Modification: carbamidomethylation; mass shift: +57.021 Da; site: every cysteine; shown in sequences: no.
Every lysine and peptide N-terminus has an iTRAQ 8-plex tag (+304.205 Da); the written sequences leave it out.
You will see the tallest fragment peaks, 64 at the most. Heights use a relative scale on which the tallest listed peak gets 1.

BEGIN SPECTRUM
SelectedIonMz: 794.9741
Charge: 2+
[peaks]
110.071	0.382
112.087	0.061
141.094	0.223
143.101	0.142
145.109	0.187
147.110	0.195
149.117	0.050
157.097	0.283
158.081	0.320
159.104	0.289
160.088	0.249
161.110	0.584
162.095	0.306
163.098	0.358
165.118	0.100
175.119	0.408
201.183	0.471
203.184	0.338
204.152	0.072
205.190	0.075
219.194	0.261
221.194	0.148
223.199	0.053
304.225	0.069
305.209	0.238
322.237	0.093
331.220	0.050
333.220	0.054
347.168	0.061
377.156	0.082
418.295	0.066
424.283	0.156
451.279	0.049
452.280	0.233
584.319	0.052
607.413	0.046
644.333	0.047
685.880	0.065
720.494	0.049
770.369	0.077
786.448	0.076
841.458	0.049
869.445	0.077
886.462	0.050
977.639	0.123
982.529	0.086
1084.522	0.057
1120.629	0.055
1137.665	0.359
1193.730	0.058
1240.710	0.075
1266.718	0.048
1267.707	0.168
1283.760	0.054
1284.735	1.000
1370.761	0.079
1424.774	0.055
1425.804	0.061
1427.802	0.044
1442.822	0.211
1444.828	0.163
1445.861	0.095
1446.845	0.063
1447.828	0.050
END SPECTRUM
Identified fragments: y1 +R (175.119); y2 +K (607.413); y3 +L (720.494); y6 +GTV (977.639); y7 +C (1137.665); b1 +F (452.280); b4 +CGT (770.369); b5 +V (869.445); b6 +L (982.529); y7-NH3 (1120.629); a1 (424.283); a2 (584.319); p-NH3 2+ (786.448); imm(R-NH3) (112.087); cleaved tag (305.209)
Shortlist:
1) FCGTVLKR (confidence 99%)
Chemical formula: C57[13C]14H121N19[15N]2O17S
Calculated monoisotopic mass: 1587.9380 Da
Explained intensity: 21%
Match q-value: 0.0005
From protein: Large ribosomal subunit protein uL15/eL18 domain-containing protein (PTTT1_LOCUS36410, A0A8J9SA13)
Protein positions: 46-53
Protein's organism: Phaeodactylum tricornutum
Observed mass: 1587.934 Da
Residues whose order the peaks leave open: G3-T4

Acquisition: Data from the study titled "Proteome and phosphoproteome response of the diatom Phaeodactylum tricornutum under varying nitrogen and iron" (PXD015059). The biological source of the sample is Phaeodactylum tricornutum. Experimental condition: material: cells. The protease used was trypsin. The peptides were measured on LTQ Orbitrap Velos.